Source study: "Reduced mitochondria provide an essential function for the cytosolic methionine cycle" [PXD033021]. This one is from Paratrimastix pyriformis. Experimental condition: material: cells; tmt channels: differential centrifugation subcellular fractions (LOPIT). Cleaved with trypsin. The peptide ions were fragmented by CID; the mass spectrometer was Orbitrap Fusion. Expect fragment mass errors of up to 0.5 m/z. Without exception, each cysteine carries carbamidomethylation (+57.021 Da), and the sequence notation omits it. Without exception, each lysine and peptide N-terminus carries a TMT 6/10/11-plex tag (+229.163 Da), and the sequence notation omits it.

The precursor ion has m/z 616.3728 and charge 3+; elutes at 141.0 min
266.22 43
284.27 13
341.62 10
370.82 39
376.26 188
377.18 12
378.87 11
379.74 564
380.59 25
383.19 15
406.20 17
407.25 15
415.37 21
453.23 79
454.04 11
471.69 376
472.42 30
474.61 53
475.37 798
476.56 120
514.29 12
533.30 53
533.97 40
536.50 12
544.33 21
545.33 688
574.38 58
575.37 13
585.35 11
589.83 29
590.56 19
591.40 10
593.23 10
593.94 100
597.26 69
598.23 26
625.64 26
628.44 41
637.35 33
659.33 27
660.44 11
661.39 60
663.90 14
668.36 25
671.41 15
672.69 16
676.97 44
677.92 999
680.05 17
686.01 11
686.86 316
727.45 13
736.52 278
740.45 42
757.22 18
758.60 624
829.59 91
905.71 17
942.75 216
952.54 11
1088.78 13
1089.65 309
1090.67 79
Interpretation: GLNVSELFPSVVK
How sure: confident
Elemental formula: C80[13C]8H145N17[15N]2O23; Theoretical neutral mass: 1846.0970 Da; Precursor error: -0.2 ppm; Share of listed intensity explained: 87%; Cleavages seen: 7 of 12; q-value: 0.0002; Precursor neutral mass: 1846.097 Da
Peaks accounted for:
677.92	b11-H2O++
475.37	y2+
545.33	b8++
758.60	y5+
379.74	y5++
471.69	b7++
686.86	b11++
1089.65	b8+
736.52	b12++
942.75	b7+
376.26	y1+
476.56	y2+ iso1
593.94	b9++
829.59	b6+
1090.67	b8+ iso1
453.23	y6++
661.39	y4+
740.45	y5-H2O+
628.44	b10-H2O++
637.35	b10++
415.37	b6++
377.18	y1+ iso1